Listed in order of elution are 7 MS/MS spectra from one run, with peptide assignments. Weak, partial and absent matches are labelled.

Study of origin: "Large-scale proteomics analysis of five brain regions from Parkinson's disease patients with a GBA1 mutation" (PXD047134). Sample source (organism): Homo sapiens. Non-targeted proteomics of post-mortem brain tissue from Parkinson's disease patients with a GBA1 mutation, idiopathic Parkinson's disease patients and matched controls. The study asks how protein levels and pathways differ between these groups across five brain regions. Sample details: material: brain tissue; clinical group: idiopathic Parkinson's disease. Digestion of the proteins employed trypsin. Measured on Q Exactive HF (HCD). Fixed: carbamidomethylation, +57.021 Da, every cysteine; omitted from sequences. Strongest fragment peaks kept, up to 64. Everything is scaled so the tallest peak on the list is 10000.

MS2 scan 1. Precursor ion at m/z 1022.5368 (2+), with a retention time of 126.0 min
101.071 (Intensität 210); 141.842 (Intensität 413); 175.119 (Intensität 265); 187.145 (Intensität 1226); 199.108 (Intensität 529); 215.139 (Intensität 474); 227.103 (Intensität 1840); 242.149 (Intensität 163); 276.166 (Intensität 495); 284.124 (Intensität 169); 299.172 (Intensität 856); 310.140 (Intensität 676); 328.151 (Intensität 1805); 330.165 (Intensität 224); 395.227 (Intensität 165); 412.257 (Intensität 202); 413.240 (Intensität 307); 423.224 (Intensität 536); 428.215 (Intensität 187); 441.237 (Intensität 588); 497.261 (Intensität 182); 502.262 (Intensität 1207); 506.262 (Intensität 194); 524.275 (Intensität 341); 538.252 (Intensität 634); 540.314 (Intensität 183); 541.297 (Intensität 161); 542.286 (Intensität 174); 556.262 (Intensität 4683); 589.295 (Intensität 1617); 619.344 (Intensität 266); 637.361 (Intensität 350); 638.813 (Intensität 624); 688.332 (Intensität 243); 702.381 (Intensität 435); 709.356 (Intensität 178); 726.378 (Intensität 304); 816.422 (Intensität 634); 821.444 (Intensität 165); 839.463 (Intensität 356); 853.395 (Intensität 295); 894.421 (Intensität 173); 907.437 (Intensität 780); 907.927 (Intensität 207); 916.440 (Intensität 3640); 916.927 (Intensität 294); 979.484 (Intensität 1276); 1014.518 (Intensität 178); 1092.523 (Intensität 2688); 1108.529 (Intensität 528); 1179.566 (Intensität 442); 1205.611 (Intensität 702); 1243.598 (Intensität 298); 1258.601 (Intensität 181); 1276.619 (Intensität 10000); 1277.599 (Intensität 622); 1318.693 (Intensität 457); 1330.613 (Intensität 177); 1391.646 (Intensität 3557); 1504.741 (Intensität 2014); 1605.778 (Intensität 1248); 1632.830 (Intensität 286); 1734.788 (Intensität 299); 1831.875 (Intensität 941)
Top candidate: IGQLQGEIIPTSFYHQGR [very high]
Interpreted peaks:
101.071 (Intensität 210) <imm Q>; 141.842 (Intensität 413) <?>; 175.119 (Intensität 265) <y1>; 187.145 (Intensität 1226) <?>; 199.108 (Intensität 529) <?>; 215.139 (Intensität 474) <?>; 227.103 (Intensität 1840) <?>; 242.149 (Intensität 163) <?>; 276.166 (Intensität 495) <?>; 284.124 (Intensität 169) <?>; 299.172 (Intensität 856) <b3>; 310.140 (Intensität 676) <?>; 328.151 (Intensität 1805) <?>; 330.165 (Intensität 224) <?>; 395.227 (Intensität 165) <b4-NH3>; 412.257 (Intensität 202) <b4>; 413.240 (Intensität 307) <?>; 423.224 (Intensität 536) <?>; 428.215 (Intensität 187) <?>; 441.237 (Intensität 588) <?>; 497.261 (Intensität 182) <y4>; 502.262 (Intensität 1207) <?>; 506.262 (Intensität 194) <?>; 524.275 (Intensität 341) <?>; 538.252 (Intensität 634) <y9-NH3^2>; 540.314 (Intensität 183) <b5>; 541.297 (Intensität 161) <?>; 542.286 (Intensität 174) <?>; 556.262 (Intensität 4683) <?>; 589.295 (Intensität 1617) <?>; 619.344 (Intensität 266) <?>; 637.361 (Intensität 350) <?>; 638.813 (Intensität 624) <?>; 688.332 (Intensität 243) <?>; 702.381 (Intensität 435) <?>; 709.356 (Intensität 178) <b7-NH3>; 726.378 (Intensität 304) <b7>; 816.422 (Intensität 634) <?>; 821.444 (Intensität 165) <b8-H2O>; 839.463 (Intensität 356) <b8>; 853.395 (Intensität 295) <?>; 894.421 (Intensität 173) <y7>; 907.437 (Intensität 780) <?>; 907.927 (Intensität 207) <?>; 916.440 (Intensität 3640) <?>; 916.927 (Intensität 294) <?>; 979.484 (Intensität 1276) <?>; 1014.518 (Intensität 178) <?>; 1092.523 (Intensität 2688) <y9>; 1108.529 (Intensität 528) <?>; 1179.566 (Intensität 442) <?>; 1205.611 (Intensität 702) <y10>; 1243.598 (Intensität 298) <?>; 1258.601 (Intensität 181) <?>; 1276.619 (Intensität 10000) <?>; 1277.599 (Intensität 622) <?>; 1318.693 (Intensität 457) <y11>; 1330.613 (Intensität 177) <?>; 1391.646 (Intensität 3557) <?>; 1504.741 (Intensität 2014) <y13>; 1605.778 (Intensität 1248) <?>; 1632.830 (Intensität 286) <y14>; 1734.788 (Intensität 299) <?>; 1831.875 (Intensität 941) <?>
Likely interfering peptide: TLPETLDPAEYNISPETR, charge 2, m/z 1023.51; its peaks: b2 at 215.139; y2 at 276.166; b4 at 441.237; y4 at 502.262; b5 at 542.286; y5 at 589.295; y6 at 702.381; y7 at 816.422; y8 at 979.484; y9 at 1108.529; y10 at 1179.566; y11 at 1276.619; y12 at 1391.646; y14 at 1605.778; y16 at 1831.875

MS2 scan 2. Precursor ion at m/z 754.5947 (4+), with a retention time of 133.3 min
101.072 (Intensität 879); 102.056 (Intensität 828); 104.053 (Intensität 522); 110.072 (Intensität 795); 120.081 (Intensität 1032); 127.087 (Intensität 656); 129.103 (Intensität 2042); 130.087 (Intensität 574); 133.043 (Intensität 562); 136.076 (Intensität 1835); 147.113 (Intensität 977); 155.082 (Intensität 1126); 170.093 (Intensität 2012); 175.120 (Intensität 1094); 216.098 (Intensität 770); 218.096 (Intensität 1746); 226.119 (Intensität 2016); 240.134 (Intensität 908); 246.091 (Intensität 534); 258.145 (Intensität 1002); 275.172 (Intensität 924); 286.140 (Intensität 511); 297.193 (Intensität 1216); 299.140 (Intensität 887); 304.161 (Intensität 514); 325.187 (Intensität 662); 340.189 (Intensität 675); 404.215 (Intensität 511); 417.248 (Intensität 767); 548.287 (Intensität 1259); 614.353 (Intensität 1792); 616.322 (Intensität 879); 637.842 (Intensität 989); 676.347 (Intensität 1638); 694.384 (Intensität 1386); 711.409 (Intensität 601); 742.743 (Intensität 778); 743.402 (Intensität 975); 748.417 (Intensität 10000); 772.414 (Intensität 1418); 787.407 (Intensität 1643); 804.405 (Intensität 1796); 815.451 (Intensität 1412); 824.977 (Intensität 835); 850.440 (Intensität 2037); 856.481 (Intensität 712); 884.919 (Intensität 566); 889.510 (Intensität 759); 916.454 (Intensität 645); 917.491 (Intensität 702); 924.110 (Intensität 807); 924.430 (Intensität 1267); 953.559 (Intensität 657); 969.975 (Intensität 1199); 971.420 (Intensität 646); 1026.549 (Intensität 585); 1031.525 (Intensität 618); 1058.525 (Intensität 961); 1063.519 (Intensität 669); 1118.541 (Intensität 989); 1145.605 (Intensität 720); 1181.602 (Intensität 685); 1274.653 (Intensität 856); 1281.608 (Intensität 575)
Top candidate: NMCDEHIASEEPAEKEDLLQQMLER [very high]
Interpreted peaks:
101.072 (Intensität 879) <imm Q>; 102.056 (Intensität 828) <imm E>; 104.053 (Intensität 522) <imm M>; 110.072 (Intensität 795) <imm H>; 120.081 (Intensität 1032) <?>; 127.087 (Intensität 656) <?>; 129.103 (Intensität 2042) <?>; 130.087 (Intensität 574) <?>; 133.043 (Intensität 562) <imm C(cam)>; 136.076 (Intensität 1835) <?>; 147.113 (Intensität 977) <?>; 155.082 (Intensität 1126) <?>; 170.093 (Intensität 2012) <?>; 175.120 (Intensität 1094) <y1>; 216.098 (Intensität 770) <?>; 218.096 (Intensität 1746) <a2>; 226.119 (Intensität 2016) <?>; 240.134 (Intensität 908) <?>; 246.091 (Intensität 534) <b2>; 258.145 (Intensität 1002) <?>; 275.172 (Intensität 924) <?>; 286.140 (Intensität 511) <?>; 297.193 (Intensität 1216) <?>; 299.140 (Intensität 887) <?>; 304.161 (Intensität 514) <y2>; 325.187 (Intensität 662) <?>; 340.189 (Intensität 675) <?>; 404.215 (Intensität 511) <?>; 417.248 (Intensität 767) <y3>; 548.287 (Intensität 1259) <y4>; 614.353 (Intensität 1792) <?>; 616.322 (Intensität 879) <?>; 637.842 (Intensität 989) <?>; 676.347 (Intensität 1638) <y5>; 694.384 (Intensität 1386) <?>; 711.409 (Intensität 601) <?>; 742.743 (Intensität 778) <?>; 743.402 (Intensität 975) <?>; 748.417 (Intensität 10000) <?>; 772.414 (Intensität 1418) <?>; 787.407 (Intensität 1643) <?>; 804.405 (Intensität 1796) <y6>; 815.451 (Intensität 1412) <?>; 824.977 (Intensität 835) <?>; 850.440 (Intensität 2037) <y14^2>; 856.481 (Intensität 712) <?>; 884.919 (Intensität 566) <?>; 889.510 (Intensität 759) <?>; 916.454 (Intensität 645) <?>; 917.491 (Intensität 702) <y7>; 924.110 (Intensität 807) <y23^3>; 924.430 (Intensität 1267) <?>; 953.559 (Intensität 657) <?>; 969.975 (Intensität 1199) <?>; 971.420 (Intensität 646) <?>; 1026.549 (Intensität 585) <?>; 1031.525 (Intensität 618) <?>; 1058.525 (Intensität 961) <y18^2>; 1063.519 (Intensität 669) <?>; 1118.541 (Intensität 989) <?>; 1145.605 (Intensität 720) <y9>; 1181.602 (Intensität 685) <?>; 1274.653 (Intensität 856) <y10>; 1281.608 (Intensität 575) <?>
Likely interfering peptide: GPAVGIDLGTTYSCVGVFQHGK, charge 3, m/z 755.05; its peaks: y1 at 147.113; b2 at 155.082; b3 at 226.119; b4 at 325.187; y5 at 616.322; y7 at 772.414; y10 at 1118.541; y11 at 1281.608

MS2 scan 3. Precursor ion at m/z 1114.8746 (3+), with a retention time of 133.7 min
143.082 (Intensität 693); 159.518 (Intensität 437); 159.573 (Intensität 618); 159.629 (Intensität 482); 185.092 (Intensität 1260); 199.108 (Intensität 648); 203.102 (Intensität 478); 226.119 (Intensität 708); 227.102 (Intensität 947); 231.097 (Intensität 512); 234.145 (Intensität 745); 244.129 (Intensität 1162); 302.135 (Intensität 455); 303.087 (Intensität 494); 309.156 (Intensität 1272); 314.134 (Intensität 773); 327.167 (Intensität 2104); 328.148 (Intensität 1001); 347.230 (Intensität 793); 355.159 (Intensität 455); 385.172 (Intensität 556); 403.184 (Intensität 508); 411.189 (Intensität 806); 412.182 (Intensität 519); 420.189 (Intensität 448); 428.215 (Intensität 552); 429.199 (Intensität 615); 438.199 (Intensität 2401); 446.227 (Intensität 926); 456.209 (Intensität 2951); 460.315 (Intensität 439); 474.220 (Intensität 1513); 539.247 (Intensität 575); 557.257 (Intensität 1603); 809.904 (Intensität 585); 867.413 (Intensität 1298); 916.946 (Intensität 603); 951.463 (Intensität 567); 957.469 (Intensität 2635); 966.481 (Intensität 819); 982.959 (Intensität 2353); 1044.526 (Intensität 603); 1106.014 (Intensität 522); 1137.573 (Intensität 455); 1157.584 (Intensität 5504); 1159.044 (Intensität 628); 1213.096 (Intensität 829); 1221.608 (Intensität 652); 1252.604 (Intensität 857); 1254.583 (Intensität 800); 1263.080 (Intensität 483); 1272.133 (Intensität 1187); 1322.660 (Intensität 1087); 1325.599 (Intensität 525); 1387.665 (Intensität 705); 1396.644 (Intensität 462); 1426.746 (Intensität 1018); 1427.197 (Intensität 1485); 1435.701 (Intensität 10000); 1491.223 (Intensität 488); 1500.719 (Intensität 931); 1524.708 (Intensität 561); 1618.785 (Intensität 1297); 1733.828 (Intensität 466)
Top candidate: AATTEPETTQPEGVVVNGREEEQTAEEILSK [low]
Interpreted peaks:
143.082 (Intensität 693) <b2>; 159.518 (Intensität 437) <?>; 159.573 (Intensität 618) <?>; 159.629 (Intensität 482) <?>; 185.092 (Intensität 1260) <?>; 199.108 (Intensität 648) <?>; 203.102 (Intensität 478) <?>; 226.119 (Intensität 708) <b3-H2O>; 227.102 (Intensität 947) <?>; 231.097 (Intensität 512) <?>; 234.145 (Intensität 745) <y2>; 244.129 (Intensität 1162) <b3>; 302.135 (Intensität 455) <int TAE>; 303.087 (Intensität 494) <?>; 309.156 (Intensität 1272) <?>; 314.134 (Intensität 773) <?>; 327.167 (Intensität 2104) <b4-H2O>; 328.148 (Intensität 1001) <?>; 347.230 (Intensität 793) <y3>; 355.159 (Intensität 455) <int QPE>; 385.172 (Intensität 556) <?>; 403.184 (Intensität 508) <int ATTE>; 411.189 (Intensität 806) <?>; 412.182 (Intensität 519) <int QPEG>; 420.189 (Intensität 448) <?>; 428.215 (Intensität 552) <int TTQP>; 429.199 (Intensität 615) <int TTEP>; 438.199 (Intensität 2401) <?>; 446.227 (Intensität 926) <a5>; 456.209 (Intensität 2951) <b5-H2O>; 460.315 (Intensität 439) <y4>; 474.220 (Intensität 1513) <b5>; 539.247 (Intensität 575) <?>; 557.257 (Intensität 1603) <int PETTQ>; 809.904 (Intensität 585) <y14^2>; 867.413 (Intensität 1298) <?>; 916.946 (Intensität 603) <?>; 951.463 (Intensität 567) <?>; 957.469 (Intensität 2635) <y17-NH3^2>; 966.481 (Intensität 819) <?>; 982.959 (Intensität 2353) <?>; 1044.526 (Intensität 603) <?>; 1106.014 (Intensität 522) <?>; 1137.573 (Intensität 455) <?>; 1157.584 (Intensität 5504) <?>; 1159.044 (Intensität 628) <?>; 1213.096 (Intensität 829) <?>; 1221.608 (Intensität 652) <?>; 1252.604 (Intensität 857) <?>; 1254.583 (Intensität 800) <?>; 1263.080 (Intensität 483) <?>; 1272.133 (Intensität 1187) <?>; 1322.660 (Intensität 1087) <?>; 1325.599 (Intensität 525) <?>; 1387.665 (Intensität 705) <y12-H2O>; 1396.644 (Intensität 462) <?>; 1426.746 (Intensität 1018) <?>; 1427.197 (Intensität 1485) <?>; 1435.701 (Intensität 10000) <?>; 1491.223 (Intensität 488) <y27-NH3^2>; 1500.719 (Intensität 931) <?>; 1524.708 (Intensität 561) <?>; 1618.785 (Intensität 1297) <y14>; 1733.828 (Intensität 466) <?>

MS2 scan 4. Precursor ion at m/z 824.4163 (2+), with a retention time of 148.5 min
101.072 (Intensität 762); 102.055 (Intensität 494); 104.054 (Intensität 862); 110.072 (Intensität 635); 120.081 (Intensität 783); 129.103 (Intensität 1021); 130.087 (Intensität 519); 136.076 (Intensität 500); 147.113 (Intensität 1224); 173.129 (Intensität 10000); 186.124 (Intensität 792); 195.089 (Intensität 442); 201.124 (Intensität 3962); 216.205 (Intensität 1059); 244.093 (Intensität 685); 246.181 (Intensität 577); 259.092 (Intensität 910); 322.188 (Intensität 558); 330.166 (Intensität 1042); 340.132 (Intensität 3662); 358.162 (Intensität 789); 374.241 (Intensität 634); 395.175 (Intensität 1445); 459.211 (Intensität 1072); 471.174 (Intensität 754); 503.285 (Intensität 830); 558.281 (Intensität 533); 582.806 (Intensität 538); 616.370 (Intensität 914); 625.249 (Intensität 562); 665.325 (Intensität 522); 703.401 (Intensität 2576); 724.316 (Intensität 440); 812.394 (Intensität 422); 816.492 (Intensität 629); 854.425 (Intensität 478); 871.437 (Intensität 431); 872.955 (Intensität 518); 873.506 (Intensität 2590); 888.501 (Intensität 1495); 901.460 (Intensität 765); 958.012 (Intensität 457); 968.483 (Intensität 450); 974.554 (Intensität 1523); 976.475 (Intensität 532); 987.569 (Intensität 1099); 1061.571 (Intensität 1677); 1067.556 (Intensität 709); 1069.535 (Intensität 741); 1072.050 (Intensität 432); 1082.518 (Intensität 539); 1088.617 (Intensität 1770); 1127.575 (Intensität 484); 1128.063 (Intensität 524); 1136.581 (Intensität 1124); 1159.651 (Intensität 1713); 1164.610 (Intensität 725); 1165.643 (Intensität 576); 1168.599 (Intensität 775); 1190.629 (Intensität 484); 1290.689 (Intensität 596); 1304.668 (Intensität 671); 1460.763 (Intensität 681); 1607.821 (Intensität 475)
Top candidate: EPMMATVCVQQLLK [high]
Interpreted peaks:
101.072 (Intensität 762) <imm Q>; 102.055 (Intensität 494) <a1>; 104.054 (Intensität 862) <imm M>; 110.072 (Intensität 635) <?>; 120.081 (Intensität 783) <?>; 129.103 (Intensität 1021) <y1-H2O>; 130.087 (Intensität 519) <y1-NH3>; 136.076 (Intensität 500) <?>; 147.113 (Intensität 1224) <y1>; 173.129 (Intensität 10000) <?>; 186.124 (Intensität 792) <?>; 195.089 (Intensität 442) <?>; 201.124 (Intensität 3962) <?>; 216.205 (Intensität 1059) <?>; 244.093 (Intensität 685) <?>; 246.181 (Intensität 577) <?>; 259.092 (Intensität 910) <?>; 322.188 (Intensität 558) <?>; 330.166 (Intensität 1042) <?>; 340.132 (Intensität 3662) <b3-H2O>; 358.162 (Intensität 789) <?>; 374.241 (Intensität 634) <?>; 395.175 (Intensität 1445) <?>; 459.211 (Intensität 1072) <?>; 471.174 (Intensität 754) <b4-H2O>; 503.285 (Intensität 830) <?>; 558.281 (Intensität 533) <?>; 582.806 (Intensität 538) <?>; 616.370 (Intensität 914) <?>; 625.249 (Intensität 562) <?>; 665.325 (Intensität 522) <?>; 703.401 (Intensität 2576) <?>; 724.316 (Intensität 440) <?>; 812.394 (Intensität 422) <?>; 816.492 (Intensität 629) <?>; 854.425 (Intensität 478) <?>; 871.437 (Intensität 431) <?>; 872.955 (Intensität 518) <?>; 873.506 (Intensität 2590) <?>; 888.501 (Intensität 1495) <y7>; 901.460 (Intensität 765) <?>; 958.012 (Intensität 457) <?>; 968.483 (Intensität 450) <?>; 974.554 (Intensität 1523) <?>; 976.475 (Intensität 532) <?>; 987.569 (Intensität 1099) <y8>; 1061.571 (Intensität 1677) <?>; 1067.556 (Intensität 709) <?>; 1069.535 (Intensität 741) <?>; 1072.050 (Intensität 432) <?>; 1082.518 (Intensität 539) <?>; 1088.617 (Intensität 1770) <y9>; 1127.575 (Intensität 484) <?>; 1128.063 (Intensität 524) <?>; 1136.581 (Intensität 1124) <?>; 1159.651 (Intensität 1713) <y10>; 1164.610 (Intensität 725) <?>; 1165.643 (Intensität 576) <?>; 1168.599 (Intensität 775) <?>; 1190.629 (Intensität 484) <?>; 1290.689 (Intensität 596) <y11>; 1304.668 (Intensität 671) <?>; 1460.763 (Intensität 681) <?>; 1607.821 (Intensität 475) <?>
Likely interfering peptide: TVEEVLGHFGVNESTGLSLEQVK, charge 3, m/z 824.76; its peaks: b2 at 201.124; y2 at 246.181; b3 at 330.166; y3 at 374.241; b4 at 459.211; y4 at 503.285; b5 at 558.281; y5 at 616.370; y6 at 703.401; y8 at 873.506; y9 at 974.554; b10 at 1069.535; b11 at 1168.599; y11 at 1190.629; y12 at 1304.668; y14 at 1460.763

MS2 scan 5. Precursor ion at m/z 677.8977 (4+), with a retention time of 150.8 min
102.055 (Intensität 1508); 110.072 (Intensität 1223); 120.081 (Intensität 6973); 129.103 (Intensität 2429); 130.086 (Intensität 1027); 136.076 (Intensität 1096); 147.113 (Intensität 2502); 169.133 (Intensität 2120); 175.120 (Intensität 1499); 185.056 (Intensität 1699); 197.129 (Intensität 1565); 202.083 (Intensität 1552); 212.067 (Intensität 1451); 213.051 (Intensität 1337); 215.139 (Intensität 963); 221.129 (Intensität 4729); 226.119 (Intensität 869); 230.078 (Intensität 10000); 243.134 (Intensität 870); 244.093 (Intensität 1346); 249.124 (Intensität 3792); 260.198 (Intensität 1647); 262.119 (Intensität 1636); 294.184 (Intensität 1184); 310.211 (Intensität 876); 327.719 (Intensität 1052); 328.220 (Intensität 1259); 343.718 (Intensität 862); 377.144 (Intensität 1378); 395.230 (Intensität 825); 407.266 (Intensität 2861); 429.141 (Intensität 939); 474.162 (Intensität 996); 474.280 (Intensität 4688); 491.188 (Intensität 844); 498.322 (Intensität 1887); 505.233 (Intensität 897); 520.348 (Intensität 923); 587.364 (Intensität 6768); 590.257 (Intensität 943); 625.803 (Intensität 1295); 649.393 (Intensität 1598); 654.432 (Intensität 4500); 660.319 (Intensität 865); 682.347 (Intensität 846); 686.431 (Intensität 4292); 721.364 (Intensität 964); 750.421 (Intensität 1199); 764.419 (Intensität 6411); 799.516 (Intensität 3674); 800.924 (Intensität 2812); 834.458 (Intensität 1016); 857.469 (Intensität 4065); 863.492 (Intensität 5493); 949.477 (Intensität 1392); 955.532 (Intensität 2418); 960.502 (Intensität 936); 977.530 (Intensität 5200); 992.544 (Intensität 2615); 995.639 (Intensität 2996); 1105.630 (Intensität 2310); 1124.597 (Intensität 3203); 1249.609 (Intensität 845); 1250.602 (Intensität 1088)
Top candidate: NELHNLLDKPQLQGIPVLVLGNKR [high]
Interpreted peaks:
102.055 (Intensität 1508) <imm E>; 110.072 (Intensität 1223) <imm H>; 120.081 (Intensität 6973) <?>; 129.103 (Intensität 2429) <?>; 130.086 (Intensität 1027) <?>; 136.076 (Intensität 1096) <?>; 147.113 (Intensität 2502) <?>; 169.133 (Intensität 2120) <?>; 175.120 (Intensität 1499) <y1>; 185.056 (Intensität 1699) <?>; 197.129 (Intensität 1565) <?>; 202.083 (Intensität 1552) <?>; 212.067 (Intensität 1451) <?>; 213.051 (Intensität 1337) <?>; 215.139 (Intensität 963) <?>; 221.129 (Intensität 4729) <?>; 226.119 (Intensität 869) <?>; 230.078 (Intensität 10000) <?>; 243.134 (Intensität 870) <?>; 244.093 (Intensität 1346) <b2>; 249.124 (Intensität 3792) <?>; 260.198 (Intensität 1647) <?>; 262.119 (Intensität 1636) <?>; 294.184 (Intensität 1184) <y5^2>; 310.211 (Intensität 876) <int IPV>; 327.719 (Intensität 1052) <?>; 328.220 (Intensität 1259) <?>; 343.718 (Intensität 862) <y6^2>; 377.144 (Intensität 1378) <?>; 395.230 (Intensität 825) <?>; 407.266 (Intensität 2861) <?>; 429.141 (Intensität 939) <?>; 474.162 (Intensität 996) <?>; 474.280 (Intensität 4688) <y4>; 491.188 (Intensität 844) <?>; 498.322 (Intensität 1887) <y9^2>; 505.233 (Intensität 897) <?>; 520.348 (Intensität 923) <?>; 587.364 (Intensität 6768) <y5>; 590.257 (Intensität 943) <?>; 625.803 (Intensität 1295) <?>; 649.393 (Intensität 1598) <?>; 654.432 (Intensität 4500) <?>; 660.319 (Intensität 865) <?>; 682.347 (Intensität 846) <?>; 686.431 (Intensität 4292) <y6>; 721.364 (Intensität 964) <b6>; 750.421 (Intensität 1199) <?>; 764.419 (Intensität 6411) <?>; 799.516 (Intensität 3674) <y7>; 800.924 (Intensität 2812) <b14^2>; 834.458 (Intensität 1016) <?>; 857.469 (Intensität 4065) <b15^2>; 863.492 (Intensität 5493) <?>; 949.477 (Intensität 1392) <b8>; 955.532 (Intensität 2418) <b17^2>; 960.502 (Intensität 936) <?>; 977.530 (Intensität 5200) <?>; 992.544 (Intensität 2615) <?>; 995.639 (Intensität 2996) <y9>; 1105.630 (Intensität 2310) <?>; 1124.597 (Intensität 3203) <?>; 1249.609 (Intensität 845) <?>; 1250.602 (Intensität 1088) <?>
Likely interfering peptide: DNFNVDEIFLK, charge 2, m/z 677.34; its peaks: y1 at 147.113; b2 at 230.078; y2 at 260.198; b3 at 377.144; y3 at 407.266; b4 at 491.188; y4 at 520.348; b5 at 590.257; y5 at 649.393; y6 at 764.419; y7 at 863.492; y8 at 977.530; y9 at 1124.597

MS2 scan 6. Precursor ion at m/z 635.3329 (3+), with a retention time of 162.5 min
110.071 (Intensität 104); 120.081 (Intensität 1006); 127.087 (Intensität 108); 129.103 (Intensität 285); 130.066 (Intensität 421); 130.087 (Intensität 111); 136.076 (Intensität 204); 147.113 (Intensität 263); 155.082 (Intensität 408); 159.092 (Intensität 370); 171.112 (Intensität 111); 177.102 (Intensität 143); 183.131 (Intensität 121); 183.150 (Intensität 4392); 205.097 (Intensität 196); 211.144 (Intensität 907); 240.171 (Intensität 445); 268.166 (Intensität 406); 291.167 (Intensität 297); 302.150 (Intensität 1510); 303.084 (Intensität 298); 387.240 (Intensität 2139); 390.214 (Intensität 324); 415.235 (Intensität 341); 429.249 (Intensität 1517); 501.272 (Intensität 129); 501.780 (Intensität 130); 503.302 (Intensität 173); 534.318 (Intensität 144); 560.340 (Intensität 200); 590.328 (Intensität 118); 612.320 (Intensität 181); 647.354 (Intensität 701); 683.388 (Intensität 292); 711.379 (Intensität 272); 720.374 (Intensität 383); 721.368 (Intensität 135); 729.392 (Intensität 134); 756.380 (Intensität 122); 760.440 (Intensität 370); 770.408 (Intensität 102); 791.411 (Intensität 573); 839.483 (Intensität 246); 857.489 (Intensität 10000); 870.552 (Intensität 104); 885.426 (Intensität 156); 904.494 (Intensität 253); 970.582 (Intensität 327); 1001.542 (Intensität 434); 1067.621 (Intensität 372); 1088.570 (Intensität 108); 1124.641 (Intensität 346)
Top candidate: IGVGAMTWSPLACGIVSGK [high]
Interpreted peaks:
110.071 (Intensität 104) <?>; 120.081 (Intensität 1006) <?>; 127.087 (Intensität 108) <?>; 129.103 (Intensität 285) <y1-H2O>; 130.066 (Intensität 421) <?>; 130.087 (Intensität 111) <y1-NH3>; 136.076 (Intensität 204) <?>; 147.113 (Intensität 263) <y1>; 155.082 (Intensität 408) <?>; 159.092 (Intensität 370) <imm W>; 171.112 (Intensität 111) <b2>; 177.102 (Intensität 143) <?>; 183.131 (Intensität 121) <?>; 183.150 (Intensität 4392) <?>; 205.097 (Intensität 196) <?>; 211.144 (Intensität 907) <?>; 240.171 (Intensität 445) <?>; 268.166 (Intensität 406) <?>; 291.167 (Intensität 297) <y3>; 302.150 (Intensität 1510) <?>; 303.084 (Intensität 298) <?>; 387.240 (Intensität 2139) <?>; 390.214 (Intensität 324) <?>; 415.235 (Intensität 341) <?>; 429.249 (Intensität 1517) <?>; 501.272 (Intensität 129) <y10^2>; 501.780 (Intensität 130) <?>; 503.302 (Intensität 173) <?>; 534.318 (Intensität 144) <?>; 560.340 (Intensität 200) <y6>; 590.328 (Intensität 118) <?>; 612.320 (Intensität 181) <b7-H2O>; 647.354 (Intensität 701) <?>; 683.388 (Intensität 292) <?>; 711.379 (Intensität 272) <?>; 720.374 (Intensität 383) <y7>; 721.368 (Intensität 135) <?>; 729.392 (Intensität 134) <?>; 756.380 (Intensität 122) <?>; 760.440 (Intensität 370) <?>; 770.408 (Intensität 102) <?>; 791.411 (Intensität 573) <y8>; 839.483 (Intensität 246) <?>; 857.489 (Intensität 10000) <?>; 870.552 (Intensität 104) <?>; 885.426 (Intensität 156) <b9-H2O>; 904.494 (Intensität 253) <y9>; 970.582 (Intensität 327) <?>; 1001.542 (Intensität 434) <y10>; 1067.621 (Intensität 372) <?>; 1088.570 (Intensität 108) <y11>; 1124.641 (Intensität 346) <?>

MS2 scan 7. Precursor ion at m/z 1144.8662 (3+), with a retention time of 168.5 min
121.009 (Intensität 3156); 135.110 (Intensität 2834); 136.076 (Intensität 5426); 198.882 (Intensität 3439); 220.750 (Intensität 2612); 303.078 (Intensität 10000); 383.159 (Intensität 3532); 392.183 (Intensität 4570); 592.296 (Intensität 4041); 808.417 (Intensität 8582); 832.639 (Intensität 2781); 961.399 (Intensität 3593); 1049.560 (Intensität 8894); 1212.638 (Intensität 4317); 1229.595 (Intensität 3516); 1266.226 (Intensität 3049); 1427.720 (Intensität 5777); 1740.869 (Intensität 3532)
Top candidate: LYDVTFENAGMYQCIAENTYGAIYANAELK [low]
Interpreted peaks:
121.009 (Intensität 3156) <?>; 135.110 (Intensität 2834) <?>; 136.076 (Intensität 5426) <imm Y>; 198.882 (Intensität 3439) <?>; 220.750 (Intensität 2612) <?>; 303.078 (Intensität 10000) <?>; 383.159 (Intensität 3532) <?>; 392.183 (Intensität 4570) <b3>; 592.296 (Intensität 4041) <b5>; 808.417 (Intensität 8582) <y7>; 832.639 (Intensität 2781) <?>; 961.399 (Intensität 3593) <?>; 1049.560 (Intensität 8894) <y10>; 1212.638 (Intensität 4317) <y11>; 1229.595 (Intensität 3516) <?>; 1266.226 (Intensität 3049) <?>; 1427.720 (Intensität 5777) <y13>; 1740.869 (Intensität 3532) <y16>